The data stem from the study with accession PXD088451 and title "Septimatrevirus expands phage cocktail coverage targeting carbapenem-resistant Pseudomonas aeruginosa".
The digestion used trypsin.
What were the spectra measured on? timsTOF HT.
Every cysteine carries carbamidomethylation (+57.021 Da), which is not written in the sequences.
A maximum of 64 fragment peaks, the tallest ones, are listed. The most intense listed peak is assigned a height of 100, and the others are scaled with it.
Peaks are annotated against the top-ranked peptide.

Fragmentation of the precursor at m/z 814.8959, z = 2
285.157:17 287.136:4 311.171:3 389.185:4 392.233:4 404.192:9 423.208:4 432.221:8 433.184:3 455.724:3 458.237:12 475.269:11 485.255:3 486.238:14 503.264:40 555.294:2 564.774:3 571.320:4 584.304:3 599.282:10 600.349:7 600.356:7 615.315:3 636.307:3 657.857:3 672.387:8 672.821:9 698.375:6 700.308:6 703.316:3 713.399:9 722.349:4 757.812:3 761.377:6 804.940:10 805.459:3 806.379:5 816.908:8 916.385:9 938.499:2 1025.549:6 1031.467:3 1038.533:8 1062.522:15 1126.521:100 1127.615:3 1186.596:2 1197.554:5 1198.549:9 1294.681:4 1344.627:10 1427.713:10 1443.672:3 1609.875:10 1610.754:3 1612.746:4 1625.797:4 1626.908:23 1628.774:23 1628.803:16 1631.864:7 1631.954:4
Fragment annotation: {"423.208": "y3 +TM[Oxidation]R", "700.308": "y5 +NY", "916.385": "y7 +TD", "1126.521": "y9 +PL", "1197.554": "y10 +A", "599.282": "y10++", "1344.627": "y11 +F", "672.821": "y11++", "1443.672": "y12 +V", "722.349": "y12++", "285.157": "b3 +GQV", "432.221": "b4 +F", "503.264": "b5 +A", "713.399": "b7 +PL", "636.307": "y5-CH4SO", "1062.522": "y9-CH4SO", "485.255": "b5-H2O", "486.238": "b5-NH3", "475.269": "a5", "806.379": "prec-NH3++", "1628.774": "prec"}
Likeliest peptide: GQVFAPLTDNYTM[Oxidation]R
Probability correct: 0.99
Close rivals: n/a
Modifications: oxidation on M13
Chemical formula: C71H109N19O23S
Calculated monoisotopic mass: 1627.7664 Da
Precursor mass error: +6.6 ppm
Bonds covered: 7 of 13
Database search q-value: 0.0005
Observed mass: 1627.777 Da
Order taken from the database: G1-Q2, P6-L7, T8-D9, N10-Y11, T12-R14